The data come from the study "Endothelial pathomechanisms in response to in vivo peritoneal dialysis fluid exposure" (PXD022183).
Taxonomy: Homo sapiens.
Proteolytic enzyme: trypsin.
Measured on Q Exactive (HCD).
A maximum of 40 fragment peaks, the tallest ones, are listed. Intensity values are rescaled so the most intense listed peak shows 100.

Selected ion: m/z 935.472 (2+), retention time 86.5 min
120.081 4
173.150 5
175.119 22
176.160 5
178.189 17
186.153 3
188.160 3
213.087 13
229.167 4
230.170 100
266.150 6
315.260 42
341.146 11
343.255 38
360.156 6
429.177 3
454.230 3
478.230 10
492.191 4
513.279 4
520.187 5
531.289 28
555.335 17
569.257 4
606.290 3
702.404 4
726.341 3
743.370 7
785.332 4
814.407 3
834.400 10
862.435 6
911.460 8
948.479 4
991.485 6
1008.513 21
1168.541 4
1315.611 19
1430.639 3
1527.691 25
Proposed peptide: [TMT6plex]-IPDFC[Carbamidomethyl]PPAPDQIDR, confident
Modified residues: a TMT 6/10/11-plex tag on the N-terminus and carbamidomethylation on C5 | Elemental formula: C80[13C]4H129N20[15N]O25S | Calculated mass: 1868.9294 Da | Matched intensity: 87% | Bond coverage: 10 of 13 | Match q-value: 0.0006 | Taxon: Homo sapiens | Neutral mass: 1868.929 Da | Order not shown by the fragments: P9-D10, Q11-D13
Peak annotations: immonium F at 120.081 | y1 at 175.119 | internal PD at 213.087 | intact tag at 230.170 | internal PPA at 266.150 | a1 at 315.260 | internal PDQ at 341.146 | b1 at 343.255 | internal PDF at 360.156 | internal PDQI at 454.230 | internal PPAPD at 478.230 | y4-H2O at 513.279 | internal PDFC[Carbamidomethyl] at 520.187 | y4 at 531.289 | b3 at 555.335 | internal PDQID at 569.257 | internal PPAPDQ at 606.290 | b4 at 702.404 | y6-NH3 at 726.341 | y6 at 743.370 | y7 at 814.407 | b5 at 862.435 | y8 at 911.460 | y9-NH3 at 991.485 | y9 at 1008.513 | y10 at 1168.541 | y11 at 1315.611 | y12 at 1430.639 | y13 at 1527.691